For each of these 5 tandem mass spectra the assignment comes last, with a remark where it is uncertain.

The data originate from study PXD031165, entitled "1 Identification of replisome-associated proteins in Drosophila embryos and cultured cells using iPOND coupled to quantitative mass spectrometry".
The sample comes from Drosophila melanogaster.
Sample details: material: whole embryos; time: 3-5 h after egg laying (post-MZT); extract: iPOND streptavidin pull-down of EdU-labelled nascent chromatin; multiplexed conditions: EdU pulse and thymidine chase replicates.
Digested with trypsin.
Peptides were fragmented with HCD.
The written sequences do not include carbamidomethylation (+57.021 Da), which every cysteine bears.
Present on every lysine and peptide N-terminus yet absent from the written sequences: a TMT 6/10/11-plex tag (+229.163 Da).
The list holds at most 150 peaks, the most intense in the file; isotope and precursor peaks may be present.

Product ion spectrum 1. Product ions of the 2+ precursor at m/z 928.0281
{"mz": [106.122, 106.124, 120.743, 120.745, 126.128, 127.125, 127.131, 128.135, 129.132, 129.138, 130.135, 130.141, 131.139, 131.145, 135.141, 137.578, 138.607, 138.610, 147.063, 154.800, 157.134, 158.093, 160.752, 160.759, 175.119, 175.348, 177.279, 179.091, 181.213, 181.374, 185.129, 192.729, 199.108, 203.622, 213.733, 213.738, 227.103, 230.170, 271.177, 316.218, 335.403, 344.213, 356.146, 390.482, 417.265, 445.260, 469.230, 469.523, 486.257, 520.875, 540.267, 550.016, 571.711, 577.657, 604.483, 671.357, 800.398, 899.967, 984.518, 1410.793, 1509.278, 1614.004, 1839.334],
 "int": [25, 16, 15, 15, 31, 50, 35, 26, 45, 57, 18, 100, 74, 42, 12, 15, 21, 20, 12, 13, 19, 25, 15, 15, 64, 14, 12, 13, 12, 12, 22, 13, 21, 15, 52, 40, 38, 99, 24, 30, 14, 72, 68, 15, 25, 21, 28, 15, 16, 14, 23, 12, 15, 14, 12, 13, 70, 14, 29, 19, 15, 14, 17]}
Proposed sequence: NTPEEIALATVQALR
Match probability: 90%
Molecular formula: C78[13C]4H140N21[15N]O26
Neutral mass: 1854.042 Da
Order not shown by the fragments: P3-E4, I6-A7, L8-L14
Marked peaks: [(175.119, "y1"), (1410.793, "y13"), (344.213, "b1"), (445.260, "b2"), (671.357, "b4"), (800.398, "b5"), (984.518, "b7"), (158.093, "y1-NH3"), (271.177, "y2-NH3"), (316.218, "a1"), (417.265, "a2"), (356.146, "internal PEE"), (469.230, "internal PEEI"), (540.267, "internal PEEIA"), (230.170, "intact tag"), (126.128, "reporter"), (127.125, "reporter"), (127.131, "reporter"), (128.135, "reporter"), (129.132, "reporter"), (129.138, "reporter"), (130.135, "reporter"), (130.141, "reporter"), (131.139, "reporter"), (131.145, "reporter")]

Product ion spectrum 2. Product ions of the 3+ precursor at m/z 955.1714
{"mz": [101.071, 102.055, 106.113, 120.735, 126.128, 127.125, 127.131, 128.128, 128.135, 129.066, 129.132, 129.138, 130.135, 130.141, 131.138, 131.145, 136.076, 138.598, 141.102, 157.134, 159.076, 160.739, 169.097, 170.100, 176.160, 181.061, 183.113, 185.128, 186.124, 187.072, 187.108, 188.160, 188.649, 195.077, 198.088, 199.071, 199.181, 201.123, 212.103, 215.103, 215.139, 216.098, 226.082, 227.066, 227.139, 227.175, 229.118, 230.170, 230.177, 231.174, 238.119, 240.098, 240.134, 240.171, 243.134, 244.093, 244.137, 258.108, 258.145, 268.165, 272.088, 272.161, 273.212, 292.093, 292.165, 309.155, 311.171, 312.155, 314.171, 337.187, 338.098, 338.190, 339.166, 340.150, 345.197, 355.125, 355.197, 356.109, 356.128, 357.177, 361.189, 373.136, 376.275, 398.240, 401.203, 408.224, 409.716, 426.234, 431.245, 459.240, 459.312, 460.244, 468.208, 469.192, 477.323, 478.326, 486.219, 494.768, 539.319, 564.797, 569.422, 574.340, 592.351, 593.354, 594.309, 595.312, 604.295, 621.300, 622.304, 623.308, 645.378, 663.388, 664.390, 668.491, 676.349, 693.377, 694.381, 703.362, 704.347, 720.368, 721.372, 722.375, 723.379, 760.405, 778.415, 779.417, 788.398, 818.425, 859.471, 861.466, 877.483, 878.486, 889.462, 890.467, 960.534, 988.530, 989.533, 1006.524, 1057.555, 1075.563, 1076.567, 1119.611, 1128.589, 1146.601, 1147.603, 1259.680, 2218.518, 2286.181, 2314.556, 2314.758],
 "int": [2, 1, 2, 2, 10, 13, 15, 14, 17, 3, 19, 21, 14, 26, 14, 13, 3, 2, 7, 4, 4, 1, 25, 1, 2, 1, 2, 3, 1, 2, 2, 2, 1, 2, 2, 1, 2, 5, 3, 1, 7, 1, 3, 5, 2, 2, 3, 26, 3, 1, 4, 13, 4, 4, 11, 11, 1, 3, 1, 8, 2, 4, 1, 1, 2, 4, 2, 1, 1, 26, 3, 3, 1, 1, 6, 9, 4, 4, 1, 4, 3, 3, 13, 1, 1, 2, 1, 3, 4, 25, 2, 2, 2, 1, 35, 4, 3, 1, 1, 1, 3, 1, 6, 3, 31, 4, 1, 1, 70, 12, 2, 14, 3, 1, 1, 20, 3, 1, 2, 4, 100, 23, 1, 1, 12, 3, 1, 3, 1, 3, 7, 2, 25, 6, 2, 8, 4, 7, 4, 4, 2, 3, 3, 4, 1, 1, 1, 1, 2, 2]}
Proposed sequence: DNYVPAVSALEQDIIEVDADTK
Match probability: 99%
Molecular formula: C120[13C]8H205N27[15N]2O44
Protein match: Small ribosomal subunit protein eS17 (RpS17, P17704)
Organism: Drosophila melanogaster
Neutral mass: 2862.492 Da
Order not shown by the fragments: E11-I14
Marked peaks: [(376.275, "y1"), (477.323, "y2"), (592.351, "y3"), (663.388, "y4"), (778.415, "y5"), (877.483, "y6"), (1006.524, "y7"), (1119.611, "y8"), (345.197, "b1"), (459.240, "b2"), (622.304, "b3"), (721.372, "b4"), (818.425, "b5"), (889.462, "b6"), (988.530, "b7"), (1075.563, "b8"), (1146.601, "b9"), (1259.680, "b10"), (459.312, "y2-H2O"), (574.340, "y3-H2O"), (645.378, "y4-H2O"), (760.405, "y5-H2O"), (604.295, "b3-H2O"), (703.362, "b4-H2O"), (704.347, "b4-NH3"), (1057.555, "b8-H2O"), (1128.589, "b9-H2O"), (431.245, "a2"), (594.309, "a3"), (693.377, "a4"), (861.466, "a6"), (960.534, "a7"), (141.102, "internal PA-CO"), (157.134, "internal AL-CO"), (159.076, "internal SA"), (169.097, "internal PA"), (185.128, "internal AL"), (187.072, "internal DA"), (187.108, "internal VS"), (199.181, "internal II-CO"), (201.123, "internal DI-CO"), (215.103, "internal VD"), (215.139, "internal LE-CO"), (216.098, "internal QD-CO"), (227.175, "internal II"), (229.118, "internal DI"), (240.098, "internal EQ-H2O"), (240.134, "internal AVS-H2O"), (243.134, "internal LE"), (244.093, "internal QD"), (258.108, "internal EQ"), (258.145, "internal AVS"), (268.165, "internal VPA"), (272.161, "internal SAL"), (314.171, "internal ALE"), (355.125, "internal EQD-H2O"), (355.197, "internal PAVS"), (357.177, "internal QDI"), (373.136, "internal EQD"), (401.203, "internal SALE"), (426.234, "internal PAVSA"), (486.219, "internal LEQD"), (539.319, "internal PAVSAL"), (101.071, "imm. Q"), (102.055, "imm. E"), (136.076, "imm. Y"), (230.170, "intact tag"), (126.128, "reporter"), (127.125, "reporter"), (127.131, "reporter"), (128.128, "reporter"), (128.135, "reporter"), (129.132, "reporter"), (129.138, "reporter"), (130.135, "reporter"), (130.141, "reporter"), (131.138, "reporter"), (131.145, "reporter"), (170.100, "internal PA isotope"), (231.174, "intact tag isotope"), (244.137, "internal LE isotope"), (356.128, "internal EQD-H2O isotope"), (460.244, "b2 isotope"), (478.326, "y2 isotope"), (593.354, "y3 isotope"), (595.312, "a3 isotope"), (623.308, "b3 isotope"), (664.390, "y4 isotope"), (694.381, "a4 isotope"), (722.375, "b4 isotope"), (723.379, "b4 2nd isotope"), (779.417, "y5 isotope"), (878.486, "y6 isotope"), (890.467, "b6 isotope"), (989.533, "b7 isotope"), (1076.567, "b8 isotope"), (1147.603, "b9 isotope")]

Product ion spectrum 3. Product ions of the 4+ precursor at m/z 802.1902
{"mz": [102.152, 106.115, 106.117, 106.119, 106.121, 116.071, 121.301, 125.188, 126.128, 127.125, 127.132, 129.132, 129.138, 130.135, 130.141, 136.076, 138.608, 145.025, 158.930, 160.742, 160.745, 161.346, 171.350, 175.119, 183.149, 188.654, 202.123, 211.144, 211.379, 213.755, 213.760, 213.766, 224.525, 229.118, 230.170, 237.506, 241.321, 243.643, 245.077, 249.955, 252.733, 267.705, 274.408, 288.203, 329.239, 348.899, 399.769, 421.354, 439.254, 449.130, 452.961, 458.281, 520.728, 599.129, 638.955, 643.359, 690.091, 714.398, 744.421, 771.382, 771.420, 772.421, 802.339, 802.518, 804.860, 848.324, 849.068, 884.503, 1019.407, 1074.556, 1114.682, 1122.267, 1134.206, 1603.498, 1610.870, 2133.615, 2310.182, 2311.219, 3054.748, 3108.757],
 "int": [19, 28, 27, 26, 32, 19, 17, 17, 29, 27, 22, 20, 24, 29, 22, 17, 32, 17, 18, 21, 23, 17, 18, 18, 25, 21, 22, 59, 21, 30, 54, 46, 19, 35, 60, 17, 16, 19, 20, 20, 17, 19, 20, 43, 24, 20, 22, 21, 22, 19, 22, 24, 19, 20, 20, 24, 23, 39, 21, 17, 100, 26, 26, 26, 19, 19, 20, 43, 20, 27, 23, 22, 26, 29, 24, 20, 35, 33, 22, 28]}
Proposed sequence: VEQGAGILDEIAAVPLVEVAEEDVLELR
Match probability: 90%
Molecular formula: C139[13C]4H238N33[15N]O48
Protein match: Zinc finger 30C (zf30C, O44122)
Organism: Drosophila melanogaster
Neutral mass: 3204.732 Da
Order not shown by the fragments: Q3-G4, L8-V14, P15-E22, D23-E26
Marked peaks: [(175.119, "y1"), (288.203, "y2"), (744.421, "y6"), (1610.870, "y14"), (329.239, "b1"), (458.281, "b2"), (643.359, "b4"), (714.398, "b5"), (771.420, "b6"), (884.503, "b7"), (230.170, "intact tag"), (126.128, "reporter"), (127.125, "reporter"), (127.132, "reporter"), (129.132, "reporter"), (129.138, "reporter"), (130.135, "reporter"), (130.141, "reporter"), (772.421, "b6 isotope")]

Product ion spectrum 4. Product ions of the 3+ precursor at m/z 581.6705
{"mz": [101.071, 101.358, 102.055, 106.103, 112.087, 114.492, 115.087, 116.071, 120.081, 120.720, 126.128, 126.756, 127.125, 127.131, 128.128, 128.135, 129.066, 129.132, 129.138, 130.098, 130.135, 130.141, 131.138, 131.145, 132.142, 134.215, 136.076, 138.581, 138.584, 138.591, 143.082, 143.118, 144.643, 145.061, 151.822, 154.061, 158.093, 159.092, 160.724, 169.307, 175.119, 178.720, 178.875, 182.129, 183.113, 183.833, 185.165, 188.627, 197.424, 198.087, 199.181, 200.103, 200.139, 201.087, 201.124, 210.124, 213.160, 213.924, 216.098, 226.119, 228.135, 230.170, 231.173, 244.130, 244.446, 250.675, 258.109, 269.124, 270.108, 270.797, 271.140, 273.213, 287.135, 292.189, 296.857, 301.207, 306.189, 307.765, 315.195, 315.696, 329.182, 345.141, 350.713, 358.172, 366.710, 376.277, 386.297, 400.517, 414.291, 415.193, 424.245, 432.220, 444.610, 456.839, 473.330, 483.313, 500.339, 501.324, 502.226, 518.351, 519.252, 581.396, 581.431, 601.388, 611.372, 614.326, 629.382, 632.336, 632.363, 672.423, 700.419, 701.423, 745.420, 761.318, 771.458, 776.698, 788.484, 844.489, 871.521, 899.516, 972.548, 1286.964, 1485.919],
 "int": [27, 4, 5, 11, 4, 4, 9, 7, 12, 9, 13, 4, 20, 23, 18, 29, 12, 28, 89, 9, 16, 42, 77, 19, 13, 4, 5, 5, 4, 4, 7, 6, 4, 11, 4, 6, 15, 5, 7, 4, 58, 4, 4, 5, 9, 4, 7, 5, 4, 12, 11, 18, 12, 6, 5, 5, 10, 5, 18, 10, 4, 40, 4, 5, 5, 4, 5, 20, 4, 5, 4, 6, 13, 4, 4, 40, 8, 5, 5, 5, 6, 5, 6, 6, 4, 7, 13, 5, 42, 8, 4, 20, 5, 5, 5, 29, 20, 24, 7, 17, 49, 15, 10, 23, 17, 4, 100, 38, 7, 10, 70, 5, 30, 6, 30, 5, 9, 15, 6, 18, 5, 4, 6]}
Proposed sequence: AISQAAQVLLSGAER
Match probability: 99%
Molecular formula: C72[13C]4H132N21[15N]O24
Protein match: Mediator of RNA polymerase II transcription subunit 17 (MED17, Q9VEC1)
Organism: Drosophila melanogaster
Neutral mass: 1741.990 Da
Order not shown by the fragments: G12-E14
Marked peaks: [(175.119, "y1"), (432.220, "y4"), (519.252, "y5"), (632.336, "y6"), (745.420, "y7"), (844.489, "y8"), (972.548, "y9"), (301.207, "b1"), (414.291, "b2"), (501.324, "b3"), (629.382, "b4"), (700.419, "b5"), (771.458, "b6"), (899.516, "b7"), (158.093, "y1-NH3"), (287.135, "y2-NH3"), (358.172, "y3-NH3"), (415.193, "y4-NH3"), (502.226, "y5-NH3"), (614.326, "y6-H2O"), (483.313, "b3-H2O"), (611.372, "b4-H2O"), (273.213, "a1"), (386.297, "a2"), (473.330, "a3"), (601.388, "a4"), (672.423, "a5"), (871.521, "a7"), (115.087, "internal AA-CO"), (129.066, "internal GA"), (143.082, "internal AA"), (145.061, "internal SG"), (183.113, "internal IS-H2O"), (185.165, "internal VL-CO"), (198.087, "internal SQ-H2O"), (200.103, "internal QA"), (200.139, "internal QV-CO"), (201.087, "internal AE"), (201.124, "internal IS"), (213.160, "internal VL"), (216.098, "internal SQ"), (228.135, "internal QV"), (258.109, "internal GAE"), (271.140, "internal QAA"), (329.182, "internal ISQ"), (345.141, "internal SGAE"), (101.071, "imm. Q"), (102.055, "imm. E"), (112.087, "imm. R-NH3"), (230.170, "intact tag"), (126.128, "reporter"), (127.125, "reporter"), (127.131, "reporter"), (128.128, "reporter"), (128.135, "reporter"), (129.132, "reporter"), (129.138, "reporter"), (130.135, "reporter"), (130.141, "reporter"), (131.138, "reporter"), (131.145, "reporter"), (132.142, "reporter isotope"), (231.173, "intact tag isotope"), (701.423, "b5 isotope")]

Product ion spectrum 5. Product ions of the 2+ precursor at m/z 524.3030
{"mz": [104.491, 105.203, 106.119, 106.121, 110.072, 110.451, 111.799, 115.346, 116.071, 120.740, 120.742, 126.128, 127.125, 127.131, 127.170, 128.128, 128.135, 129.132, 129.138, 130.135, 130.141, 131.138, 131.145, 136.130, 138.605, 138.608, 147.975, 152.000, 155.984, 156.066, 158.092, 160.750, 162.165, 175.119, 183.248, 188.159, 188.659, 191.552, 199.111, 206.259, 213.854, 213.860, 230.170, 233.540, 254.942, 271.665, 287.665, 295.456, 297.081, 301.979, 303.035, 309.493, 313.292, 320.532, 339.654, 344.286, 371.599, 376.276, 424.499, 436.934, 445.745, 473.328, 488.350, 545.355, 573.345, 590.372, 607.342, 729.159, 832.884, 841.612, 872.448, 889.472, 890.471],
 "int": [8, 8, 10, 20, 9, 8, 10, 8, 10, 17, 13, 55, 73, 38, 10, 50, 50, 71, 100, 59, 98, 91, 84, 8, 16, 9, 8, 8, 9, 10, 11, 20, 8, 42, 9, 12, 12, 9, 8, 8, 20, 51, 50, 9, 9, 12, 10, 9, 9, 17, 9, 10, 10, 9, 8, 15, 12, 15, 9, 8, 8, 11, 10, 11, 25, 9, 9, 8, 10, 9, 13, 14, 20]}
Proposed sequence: no confident match
Neutral mass: 1046.591 Da